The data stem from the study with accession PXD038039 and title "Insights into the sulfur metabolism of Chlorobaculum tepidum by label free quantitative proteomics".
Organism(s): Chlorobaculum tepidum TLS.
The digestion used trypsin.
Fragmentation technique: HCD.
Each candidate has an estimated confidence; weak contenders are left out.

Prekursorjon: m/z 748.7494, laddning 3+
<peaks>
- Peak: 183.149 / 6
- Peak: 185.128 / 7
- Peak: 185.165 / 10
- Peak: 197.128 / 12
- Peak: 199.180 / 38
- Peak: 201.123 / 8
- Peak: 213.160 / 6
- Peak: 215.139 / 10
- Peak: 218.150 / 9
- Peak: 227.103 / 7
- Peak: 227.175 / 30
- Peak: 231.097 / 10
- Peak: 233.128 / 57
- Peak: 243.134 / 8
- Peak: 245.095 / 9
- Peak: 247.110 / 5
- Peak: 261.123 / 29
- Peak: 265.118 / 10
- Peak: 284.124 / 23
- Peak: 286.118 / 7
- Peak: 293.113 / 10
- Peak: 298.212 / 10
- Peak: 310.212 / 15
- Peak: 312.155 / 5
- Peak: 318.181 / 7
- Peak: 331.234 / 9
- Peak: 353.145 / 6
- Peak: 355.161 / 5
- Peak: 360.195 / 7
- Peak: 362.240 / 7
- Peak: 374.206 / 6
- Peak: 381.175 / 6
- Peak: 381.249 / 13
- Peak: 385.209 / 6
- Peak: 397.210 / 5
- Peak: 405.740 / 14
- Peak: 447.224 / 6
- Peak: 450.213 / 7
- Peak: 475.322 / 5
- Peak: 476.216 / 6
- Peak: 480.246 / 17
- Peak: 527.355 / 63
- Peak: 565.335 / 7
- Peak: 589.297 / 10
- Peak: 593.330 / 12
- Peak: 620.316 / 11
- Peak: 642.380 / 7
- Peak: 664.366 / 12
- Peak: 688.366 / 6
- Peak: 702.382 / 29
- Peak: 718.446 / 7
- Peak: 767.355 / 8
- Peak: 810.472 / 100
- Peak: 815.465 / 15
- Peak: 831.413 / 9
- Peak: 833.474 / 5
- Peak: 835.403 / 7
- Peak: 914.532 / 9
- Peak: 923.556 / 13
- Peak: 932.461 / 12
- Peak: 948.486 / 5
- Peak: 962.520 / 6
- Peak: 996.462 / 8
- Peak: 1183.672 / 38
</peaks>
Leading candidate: ILAAEGFIVM[Oxidation]PYIPADPVLAK
Confidence in the match: 99%
Modified residues: oxidation on M10 | Calculated mass: 2243.2276 Da | Error: -0.5 ppm | Matched intensity: 75% | Protein: Thiazole synthase (thiG, Q8KEJ1) | Location: 121-141 | Species: Chlorobaculum tepidum | Residues the ladder does not order: A4-F7, P11-Y12, P14-A15, P17-V18, A20-K21
Marked peaks:
mz,ion
185.128,internal LA
185.165,internal IV-CO
197.128,internal PV
199.180,a2
201.123,y2-NH3
213.160,internal IV
218.150,y2
227.175,b2
233.128,internal PY-CO
245.095,internal M[Oxidation]P
247.110,internal VM[Oxidation]
261.123,internal PY
284.124,internal PAD
298.212,b3
310.212,internal PVL
312.155,internal DPV
318.181,internal GFI
331.234,y3
360.195,internal IVM[Oxidation]
374.206,internal PYI
381.175,internal PADP
381.249,internal PVLA
385.209,internal LAAE
397.210,internal IPAD
405.740,y8++
447.224,internal EGFI
480.246,internal PADPV
527.355,y5
593.330,internal PADPVL
642.380,y6
702.382,b7
810.472,y8
815.465,b8
914.532,b9
923.556,y9
1183.672,y11